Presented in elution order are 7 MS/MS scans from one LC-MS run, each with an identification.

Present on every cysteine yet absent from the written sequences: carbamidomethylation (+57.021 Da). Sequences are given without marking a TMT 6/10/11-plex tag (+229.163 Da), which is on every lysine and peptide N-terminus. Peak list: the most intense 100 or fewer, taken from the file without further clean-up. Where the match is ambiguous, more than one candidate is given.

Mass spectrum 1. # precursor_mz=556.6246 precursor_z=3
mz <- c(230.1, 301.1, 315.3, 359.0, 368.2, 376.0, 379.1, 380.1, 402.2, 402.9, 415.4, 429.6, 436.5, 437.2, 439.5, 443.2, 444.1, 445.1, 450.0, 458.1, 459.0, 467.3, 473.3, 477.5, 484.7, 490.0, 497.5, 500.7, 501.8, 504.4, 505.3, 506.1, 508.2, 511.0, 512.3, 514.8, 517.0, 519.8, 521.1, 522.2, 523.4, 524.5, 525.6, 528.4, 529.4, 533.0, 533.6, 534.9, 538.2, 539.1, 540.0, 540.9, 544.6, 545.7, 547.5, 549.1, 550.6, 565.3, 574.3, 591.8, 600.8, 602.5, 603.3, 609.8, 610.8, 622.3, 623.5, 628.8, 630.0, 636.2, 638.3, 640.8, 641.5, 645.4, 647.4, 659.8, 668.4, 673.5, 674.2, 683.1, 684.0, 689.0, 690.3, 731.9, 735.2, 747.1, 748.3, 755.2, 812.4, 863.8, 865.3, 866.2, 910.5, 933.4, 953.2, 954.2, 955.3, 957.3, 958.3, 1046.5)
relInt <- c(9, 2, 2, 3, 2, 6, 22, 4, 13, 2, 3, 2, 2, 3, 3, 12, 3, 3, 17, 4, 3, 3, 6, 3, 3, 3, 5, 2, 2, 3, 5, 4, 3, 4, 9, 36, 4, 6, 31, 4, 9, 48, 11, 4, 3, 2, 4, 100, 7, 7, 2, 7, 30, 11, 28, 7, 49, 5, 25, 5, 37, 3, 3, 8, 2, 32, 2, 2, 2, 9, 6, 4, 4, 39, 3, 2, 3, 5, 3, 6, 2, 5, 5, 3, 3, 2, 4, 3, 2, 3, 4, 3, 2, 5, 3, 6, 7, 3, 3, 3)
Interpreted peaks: 379.1 y3, 380.1 y3 iso1, 402.2 a2, 450.0 y4, 514.8 b9-H2O^2, 521.1 y5, 522.2 y5 iso1, 550.6 precursor-H2O^3, 574.3 b10^2, 600.8 b11-H2O^2, 622.3 y6, 636.2 b12-H2O^2, 645.4 b12^2, 735.2 y7, 933.4 b8, 1046.5 b9
First choice: LSQGSGSSITAAGM(ox)R
Probability correct: 0.90
Modified residues: oxidation on M14; Monoisotopic mass: 1666.8511 Da; Share of listed intensity explained: 38%; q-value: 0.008; Neutral mass: 1666.852 Da; Order not fixed by the main ion series: L1-S8, G13-R15

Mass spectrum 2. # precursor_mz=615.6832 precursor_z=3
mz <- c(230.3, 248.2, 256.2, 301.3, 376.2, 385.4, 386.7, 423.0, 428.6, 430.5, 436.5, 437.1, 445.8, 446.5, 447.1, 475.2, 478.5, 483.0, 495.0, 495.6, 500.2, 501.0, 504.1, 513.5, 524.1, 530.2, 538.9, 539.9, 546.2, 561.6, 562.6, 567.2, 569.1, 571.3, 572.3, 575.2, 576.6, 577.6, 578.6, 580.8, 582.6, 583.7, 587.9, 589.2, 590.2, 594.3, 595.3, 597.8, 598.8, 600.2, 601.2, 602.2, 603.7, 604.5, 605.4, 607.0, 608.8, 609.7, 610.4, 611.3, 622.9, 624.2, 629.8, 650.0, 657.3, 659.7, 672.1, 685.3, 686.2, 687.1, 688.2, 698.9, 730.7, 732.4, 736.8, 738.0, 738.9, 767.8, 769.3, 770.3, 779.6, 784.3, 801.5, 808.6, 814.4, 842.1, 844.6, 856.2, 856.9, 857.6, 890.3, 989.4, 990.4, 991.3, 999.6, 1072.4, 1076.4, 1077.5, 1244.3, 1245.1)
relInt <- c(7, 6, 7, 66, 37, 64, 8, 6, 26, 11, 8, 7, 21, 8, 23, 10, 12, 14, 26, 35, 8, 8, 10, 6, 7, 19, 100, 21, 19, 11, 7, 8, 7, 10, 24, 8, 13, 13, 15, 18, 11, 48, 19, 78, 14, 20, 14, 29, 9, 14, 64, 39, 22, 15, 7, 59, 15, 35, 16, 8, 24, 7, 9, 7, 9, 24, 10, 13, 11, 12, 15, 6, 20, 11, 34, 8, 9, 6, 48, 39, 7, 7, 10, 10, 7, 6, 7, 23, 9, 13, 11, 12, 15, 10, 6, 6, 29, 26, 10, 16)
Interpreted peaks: 301.3 y4^2, 376.2 y1, 385.4 y6^2, 428.6 y7^2, 447.1 y2, 478.5 y8^2, 495.6 b7^2, 501.0 b2-NH3, 504.1 y3, 538.9 b8^2, 589.2 b3, 590.2 b3 iso1, 601.2 y4, 609.7 precursor-H2O^3, 622.9 b10^2, 672.1 y5, 769.3 y6, 890.3 b6, 989.4 b7, 1076.4 b8
First choice: CQASTIVSPAPGAK
Probability correct: 0.99
Modified residues: only the fixed ones; Monoisotopic mass: 1844.0232 Da; Share of listed intensity explained: 39%; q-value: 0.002; Neutral mass: 1844.028 Da; Order not fixed by the main ion series: C1-A3, S4-I6

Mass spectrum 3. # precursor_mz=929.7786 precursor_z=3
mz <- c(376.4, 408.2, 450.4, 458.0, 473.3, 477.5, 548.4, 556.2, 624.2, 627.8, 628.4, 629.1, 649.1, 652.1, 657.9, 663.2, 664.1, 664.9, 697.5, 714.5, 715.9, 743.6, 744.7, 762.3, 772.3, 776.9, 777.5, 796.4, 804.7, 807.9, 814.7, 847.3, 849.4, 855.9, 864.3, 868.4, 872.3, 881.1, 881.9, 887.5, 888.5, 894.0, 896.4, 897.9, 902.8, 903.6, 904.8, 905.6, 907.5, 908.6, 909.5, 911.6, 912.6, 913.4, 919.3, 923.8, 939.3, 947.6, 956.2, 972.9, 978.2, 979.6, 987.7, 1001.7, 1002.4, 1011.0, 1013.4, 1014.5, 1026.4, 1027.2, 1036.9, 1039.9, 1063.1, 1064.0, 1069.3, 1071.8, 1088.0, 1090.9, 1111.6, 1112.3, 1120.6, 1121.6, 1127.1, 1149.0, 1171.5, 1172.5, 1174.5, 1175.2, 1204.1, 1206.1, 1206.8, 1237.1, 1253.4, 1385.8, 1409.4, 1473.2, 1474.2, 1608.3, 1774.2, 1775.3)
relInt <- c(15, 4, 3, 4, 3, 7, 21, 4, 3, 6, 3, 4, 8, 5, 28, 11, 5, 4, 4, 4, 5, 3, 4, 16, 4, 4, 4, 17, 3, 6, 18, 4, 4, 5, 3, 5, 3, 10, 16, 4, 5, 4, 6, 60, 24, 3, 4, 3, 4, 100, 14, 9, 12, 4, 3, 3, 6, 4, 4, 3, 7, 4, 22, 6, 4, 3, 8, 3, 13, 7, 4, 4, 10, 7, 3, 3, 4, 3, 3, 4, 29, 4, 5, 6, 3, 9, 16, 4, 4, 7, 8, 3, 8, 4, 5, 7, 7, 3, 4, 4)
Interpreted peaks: 376.4 y1, 473.3 y2-H2O, 548.4 y3, 628.4 b4, 657.9 y10^2, 663.2 y4, 664.1 y4 iso1, 762.3 y5, 796.4 b6-H2O, 807.9 y13^2, 814.7 b6, 911.6 b7, 987.7 y16^2, 1013.4 y7 or b17^2, 1026.4 b8, 1027.2 b8 iso1, 1063.1 b18^2, 1120.6 b19^2, 1149.0 b20^2, 1206.8 b21^2
First choice: DLVASVPDM(ox)QGDGEDNHVDGDK
Probability correct: 0.99
Modified residues: oxidation on M9; Monoisotopic mass: 2786.3071 Da; Share of listed intensity explained: 31%; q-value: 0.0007; Neutral mass: 2786.314 Da; Order not fixed by the main ion series: D1-A4, S5-V6, Q10-D12, G13-H17

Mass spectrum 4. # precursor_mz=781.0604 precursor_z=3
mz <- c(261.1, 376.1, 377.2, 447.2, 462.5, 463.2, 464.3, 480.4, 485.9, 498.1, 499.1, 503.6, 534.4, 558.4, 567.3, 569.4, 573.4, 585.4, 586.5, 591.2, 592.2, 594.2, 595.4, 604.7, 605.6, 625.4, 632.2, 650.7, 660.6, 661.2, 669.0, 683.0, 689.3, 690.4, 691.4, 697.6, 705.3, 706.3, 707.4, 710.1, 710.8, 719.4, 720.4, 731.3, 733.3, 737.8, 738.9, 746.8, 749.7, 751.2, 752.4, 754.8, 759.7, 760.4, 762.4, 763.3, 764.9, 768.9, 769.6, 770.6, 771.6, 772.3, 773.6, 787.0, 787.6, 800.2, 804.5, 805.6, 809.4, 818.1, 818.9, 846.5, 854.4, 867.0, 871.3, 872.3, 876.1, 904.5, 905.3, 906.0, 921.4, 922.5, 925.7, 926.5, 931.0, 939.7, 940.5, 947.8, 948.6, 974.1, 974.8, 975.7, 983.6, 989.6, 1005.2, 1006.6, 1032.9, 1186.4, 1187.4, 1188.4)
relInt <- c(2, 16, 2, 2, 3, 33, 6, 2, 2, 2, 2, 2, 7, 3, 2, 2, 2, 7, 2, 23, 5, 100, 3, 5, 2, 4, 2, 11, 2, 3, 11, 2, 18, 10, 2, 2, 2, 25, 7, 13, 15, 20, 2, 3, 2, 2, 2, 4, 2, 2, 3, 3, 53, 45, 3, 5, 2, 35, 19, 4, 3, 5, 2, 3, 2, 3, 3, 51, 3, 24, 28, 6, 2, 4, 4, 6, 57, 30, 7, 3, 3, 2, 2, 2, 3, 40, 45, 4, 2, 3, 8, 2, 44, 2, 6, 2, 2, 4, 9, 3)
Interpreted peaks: 376.1 y1, 377.2 y1 iso1, 463.2 y2, 464.3 y2 iso1, 534.4 y3, 591.2 y4, 592.2 y4 iso1, 604.7 b9^2, 669.0 b10^2, 689.3 y5-NH3, 690.4 y5-NH3 iso1, 706.3 y5, 707.4 y5 iso1, 710.8 b11-NH3^2 or b11-H2O^2, 719.4 b11^2, 759.7 b12-H2O^2, 768.9 b12^2, 818.1 b13^2, 846.5 b6, 876.1 b14^2, 904.5 y7, 939.7 b16^2, 983.6 b17^2
First choice: HGGTYTCMAQTVVDGASK
Probability correct: 0.99
Modified residues: only the fixed ones; Monoisotopic mass: 2340.1608 Da; Share of listed intensity explained: 49%; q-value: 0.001; Neutral mass: 2340.159 Da; Order not fixed by the main ion series: H1-T6, C7-A9

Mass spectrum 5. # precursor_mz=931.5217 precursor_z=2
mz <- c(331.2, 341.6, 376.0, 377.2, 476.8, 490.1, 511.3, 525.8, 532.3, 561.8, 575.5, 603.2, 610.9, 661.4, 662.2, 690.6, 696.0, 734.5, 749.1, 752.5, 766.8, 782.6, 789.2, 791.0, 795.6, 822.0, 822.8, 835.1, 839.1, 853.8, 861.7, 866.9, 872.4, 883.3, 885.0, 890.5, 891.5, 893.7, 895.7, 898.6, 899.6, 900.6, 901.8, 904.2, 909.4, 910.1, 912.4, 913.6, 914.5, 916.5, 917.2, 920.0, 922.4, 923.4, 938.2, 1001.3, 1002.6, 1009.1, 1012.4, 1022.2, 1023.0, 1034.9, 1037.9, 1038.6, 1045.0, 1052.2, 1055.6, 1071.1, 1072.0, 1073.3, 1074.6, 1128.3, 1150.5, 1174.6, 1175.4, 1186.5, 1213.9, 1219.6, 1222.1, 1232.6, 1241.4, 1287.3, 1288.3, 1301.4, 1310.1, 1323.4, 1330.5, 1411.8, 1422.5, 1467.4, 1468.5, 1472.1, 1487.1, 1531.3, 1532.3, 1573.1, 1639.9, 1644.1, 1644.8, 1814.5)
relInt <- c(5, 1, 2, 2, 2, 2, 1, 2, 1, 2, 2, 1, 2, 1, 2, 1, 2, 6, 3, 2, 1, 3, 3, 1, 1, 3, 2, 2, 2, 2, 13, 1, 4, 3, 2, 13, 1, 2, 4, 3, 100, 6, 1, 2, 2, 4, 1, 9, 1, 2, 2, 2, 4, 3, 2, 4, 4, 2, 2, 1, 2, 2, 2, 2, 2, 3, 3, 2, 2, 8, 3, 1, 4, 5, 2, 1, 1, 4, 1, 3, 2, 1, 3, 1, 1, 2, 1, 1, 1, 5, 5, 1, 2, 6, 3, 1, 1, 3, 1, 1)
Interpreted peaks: 331.2 b1, 789.2 b5, 861.7 y6, 922.4 precursor-H2O^2, 1001.3 b7, 1055.6 y8-H2O, 1073.3 y8, 1174.6 y9, 1175.4 y9 iso1
First choice: TPM(ox)ITPDLESGVK
Probability correct: 0.90
Modified residues: oxidation on M3; Monoisotopic mass: 1861.0272 Da; Share of listed intensity explained: 13%; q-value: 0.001; Neutral mass: 1861.029 Da; Order not fixed by the main ion series: P2-I4, P6-D7, L8-K13

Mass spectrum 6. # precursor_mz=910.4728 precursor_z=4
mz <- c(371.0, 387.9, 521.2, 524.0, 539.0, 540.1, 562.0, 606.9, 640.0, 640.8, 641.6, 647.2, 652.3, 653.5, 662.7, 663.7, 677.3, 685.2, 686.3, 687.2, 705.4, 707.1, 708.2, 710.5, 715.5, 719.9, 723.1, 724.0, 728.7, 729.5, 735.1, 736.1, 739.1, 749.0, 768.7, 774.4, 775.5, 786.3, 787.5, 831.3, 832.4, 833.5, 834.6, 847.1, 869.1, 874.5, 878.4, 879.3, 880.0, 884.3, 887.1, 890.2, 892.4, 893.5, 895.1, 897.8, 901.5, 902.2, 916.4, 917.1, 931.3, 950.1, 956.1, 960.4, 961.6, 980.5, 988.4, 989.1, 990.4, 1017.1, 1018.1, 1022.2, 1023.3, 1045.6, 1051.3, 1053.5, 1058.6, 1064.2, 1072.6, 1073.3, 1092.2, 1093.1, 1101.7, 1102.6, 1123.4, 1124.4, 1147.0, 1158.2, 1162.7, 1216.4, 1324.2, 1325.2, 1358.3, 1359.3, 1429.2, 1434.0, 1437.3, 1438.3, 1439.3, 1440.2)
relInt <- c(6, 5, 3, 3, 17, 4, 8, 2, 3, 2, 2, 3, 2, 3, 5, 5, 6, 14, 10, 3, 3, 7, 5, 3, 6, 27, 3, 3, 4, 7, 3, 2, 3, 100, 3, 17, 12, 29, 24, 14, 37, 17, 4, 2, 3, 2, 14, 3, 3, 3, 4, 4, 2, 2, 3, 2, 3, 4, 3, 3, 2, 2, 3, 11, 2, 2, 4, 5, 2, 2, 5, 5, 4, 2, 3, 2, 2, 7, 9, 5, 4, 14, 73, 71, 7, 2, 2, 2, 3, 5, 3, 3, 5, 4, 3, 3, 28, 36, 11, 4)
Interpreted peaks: 677.3 y7, 685.2 b4, 774.4 y8, 786.3 b5, 831.3 y9, 832.4 y19^2, 884.3 y10-H2O, 916.4 y21^2, 960.4 y22^2, 980.5 b7, 1072.6 b20^2, 1101.7 y25^2
First choice: EQVVTPPAASDIPADSPAPAPPGPTGSAGPPGPPGPR
Probability correct: 0.90
Modified residues: only the fixed ones; Monoisotopic mass: 3637.8579 Da; Share of listed intensity explained: 25%; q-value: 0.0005; Neutral mass: 3637.862 Da; Order not fixed by the main ion series: E1-V4, A8-I12, P13-D15, P17-A18, P19-A20, P21-A28, P31-R37

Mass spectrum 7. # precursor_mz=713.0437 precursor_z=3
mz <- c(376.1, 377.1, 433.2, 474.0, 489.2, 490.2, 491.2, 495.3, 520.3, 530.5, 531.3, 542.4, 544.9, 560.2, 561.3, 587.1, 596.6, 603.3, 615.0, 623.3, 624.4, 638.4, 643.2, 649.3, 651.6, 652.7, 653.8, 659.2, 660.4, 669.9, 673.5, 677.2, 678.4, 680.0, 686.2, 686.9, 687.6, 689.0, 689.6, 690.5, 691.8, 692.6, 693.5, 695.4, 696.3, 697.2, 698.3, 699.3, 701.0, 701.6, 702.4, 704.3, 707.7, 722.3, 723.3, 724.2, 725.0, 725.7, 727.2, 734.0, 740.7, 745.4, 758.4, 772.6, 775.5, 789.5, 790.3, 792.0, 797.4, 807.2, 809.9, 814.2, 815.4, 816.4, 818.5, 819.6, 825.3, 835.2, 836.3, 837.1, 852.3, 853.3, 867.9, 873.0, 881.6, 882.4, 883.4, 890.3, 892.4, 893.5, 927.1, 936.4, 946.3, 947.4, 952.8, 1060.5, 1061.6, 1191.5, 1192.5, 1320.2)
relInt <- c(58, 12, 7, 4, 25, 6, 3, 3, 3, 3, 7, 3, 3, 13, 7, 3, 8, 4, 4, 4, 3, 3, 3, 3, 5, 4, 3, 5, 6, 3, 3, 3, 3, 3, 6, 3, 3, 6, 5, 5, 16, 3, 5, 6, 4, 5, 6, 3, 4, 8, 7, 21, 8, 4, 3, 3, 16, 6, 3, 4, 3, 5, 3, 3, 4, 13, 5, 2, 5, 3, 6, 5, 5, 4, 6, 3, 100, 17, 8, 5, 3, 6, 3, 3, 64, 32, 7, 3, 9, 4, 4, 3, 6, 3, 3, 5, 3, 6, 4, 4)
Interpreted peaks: 376.1 y1, 377.1 y1 iso1, 489.2 y2, 490.2 y2 iso1, 560.2 y3, 596.6 b9^2, 704.3 b4-H2O, 722.3 b4, 725.0 b11^2, 789.5 b12^2, 825.3 b13^2, 835.2 b5, 836.3 b5 iso1, 881.6 b14^2, 892.4 b6, 893.5 b6 iso1, 946.3 y6, 947.4 y6 iso1, 1191.5 b9, 1192.5 b9 iso1
First choice: GCQFLGPAMQEEALK
Probability correct: 0.99
Modified residues: only the fixed ones; Monoisotopic mass: 2136.1113 Da; Share of listed intensity explained: 52%; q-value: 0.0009; Neutral mass: 2136.109 Da; Order not fixed by the main ion series: G1-F4, P7-M9, Q10-E11

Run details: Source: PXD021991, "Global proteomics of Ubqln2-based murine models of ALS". Organisms in this study: Homo sapiens and Mus musculus. The sample: material: hippocampus; tmt channels: Ubqln2 knockout and wild type littermates mixed; method: TMT10-plex SPS-MS3, Orbitrap Fusion; fraction: 7. Peptides were produced with trypsin as the protease. Fragment ions were generated by CID. Fragment tolerance: 0.5 m/z.